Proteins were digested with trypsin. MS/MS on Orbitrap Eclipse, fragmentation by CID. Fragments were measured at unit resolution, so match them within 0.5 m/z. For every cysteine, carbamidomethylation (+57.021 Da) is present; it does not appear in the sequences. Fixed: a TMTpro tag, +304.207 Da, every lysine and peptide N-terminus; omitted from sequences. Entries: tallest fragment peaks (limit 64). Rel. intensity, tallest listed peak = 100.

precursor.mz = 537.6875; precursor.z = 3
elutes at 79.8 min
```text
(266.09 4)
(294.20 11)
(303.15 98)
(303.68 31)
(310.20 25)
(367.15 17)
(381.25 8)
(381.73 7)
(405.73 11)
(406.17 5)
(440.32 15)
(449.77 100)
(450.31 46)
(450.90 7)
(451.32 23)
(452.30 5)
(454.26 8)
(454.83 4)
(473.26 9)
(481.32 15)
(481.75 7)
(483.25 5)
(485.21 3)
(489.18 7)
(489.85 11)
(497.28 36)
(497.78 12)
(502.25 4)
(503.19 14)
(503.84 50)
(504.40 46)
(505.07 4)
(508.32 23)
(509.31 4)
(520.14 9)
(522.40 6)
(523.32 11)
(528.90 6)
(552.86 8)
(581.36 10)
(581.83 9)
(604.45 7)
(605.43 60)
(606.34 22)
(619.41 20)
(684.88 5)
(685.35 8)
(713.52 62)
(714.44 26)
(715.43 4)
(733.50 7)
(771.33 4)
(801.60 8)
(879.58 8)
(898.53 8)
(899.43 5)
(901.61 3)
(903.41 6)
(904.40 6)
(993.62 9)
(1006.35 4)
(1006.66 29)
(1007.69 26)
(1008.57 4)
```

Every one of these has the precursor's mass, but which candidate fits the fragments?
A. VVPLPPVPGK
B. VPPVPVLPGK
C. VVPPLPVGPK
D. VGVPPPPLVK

Choice A (VVPLPPVPGK). Matching b and y ions: 11 for A, 6 for B, 7 for C and 3 for D.

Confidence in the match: 0.99
What each peak is: 451.32 is y1, 508.32 is y2, 605.43 is y3, 303.15 is y3²⁺, 801.60 is y5, 898.53 is y6, 449.77 is y6²⁺, 604.45 is y9²⁺, 713.52 is b4, 405.73 is b5²⁺, 454.26 is b6²⁺, 1006.66 is b7, 503.84 is b7²⁺, 581.36 is b9²⁺, 452.30 is y1 M+1, 509.31 is y2 M+1, 606.34 is y3 M+1, 714.44 is b4 M+1, 899.43 is y6 M+1